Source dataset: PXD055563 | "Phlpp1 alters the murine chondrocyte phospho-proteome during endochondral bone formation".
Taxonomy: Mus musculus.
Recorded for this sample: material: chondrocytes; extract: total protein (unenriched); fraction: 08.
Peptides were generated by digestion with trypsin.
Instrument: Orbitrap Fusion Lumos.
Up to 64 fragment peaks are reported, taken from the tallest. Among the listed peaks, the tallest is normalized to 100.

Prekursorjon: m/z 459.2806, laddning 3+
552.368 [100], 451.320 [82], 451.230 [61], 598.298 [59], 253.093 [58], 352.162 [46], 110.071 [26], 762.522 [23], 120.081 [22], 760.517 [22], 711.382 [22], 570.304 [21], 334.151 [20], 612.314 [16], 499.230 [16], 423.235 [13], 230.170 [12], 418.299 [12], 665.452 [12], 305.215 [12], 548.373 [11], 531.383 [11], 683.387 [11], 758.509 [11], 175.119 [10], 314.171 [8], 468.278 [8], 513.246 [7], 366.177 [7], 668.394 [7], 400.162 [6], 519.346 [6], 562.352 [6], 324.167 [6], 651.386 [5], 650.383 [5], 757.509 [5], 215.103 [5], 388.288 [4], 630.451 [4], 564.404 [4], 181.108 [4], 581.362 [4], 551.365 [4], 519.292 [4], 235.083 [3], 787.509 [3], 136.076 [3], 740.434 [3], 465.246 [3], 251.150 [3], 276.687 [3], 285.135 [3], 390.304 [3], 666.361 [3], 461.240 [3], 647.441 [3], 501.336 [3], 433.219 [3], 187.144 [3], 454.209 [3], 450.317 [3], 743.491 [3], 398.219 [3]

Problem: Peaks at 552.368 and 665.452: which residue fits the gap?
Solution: Observed difference: 113.084. Matching residue: leucine or isoleucine (L/I). Residue mass: 113.084.

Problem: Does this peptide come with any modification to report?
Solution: Yes. To report: a TMTpro tag on K9.

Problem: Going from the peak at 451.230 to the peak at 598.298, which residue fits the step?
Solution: The gap is 147.068, which matches phenylalanine (F), residue mass 147.068.

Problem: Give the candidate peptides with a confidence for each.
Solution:
1. HDVVFLITK(+304.21) - firm, 99%

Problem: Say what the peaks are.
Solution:
451.320: y(1)
552.368: y(2)
276.687: y(2) 2+
665.452: y(3)
253.093: b(2)
352.162: b(3)
451.230: b(4)
598.298: b(5)
711.382: b(6)
647.441: y(3)-H2O
235.083: b(2)-H2O
334.151: b(3)-H2O
433.219: b(4)-H2O
324.167: a(3)
423.235: a(4)
570.304: a(5)
683.387: a(6)
215.103: internal DV
314.171: internal DVV
461.240: internal DVVF
110.071: imm(H)
120.081: imm(F)
305.215: cleaved tag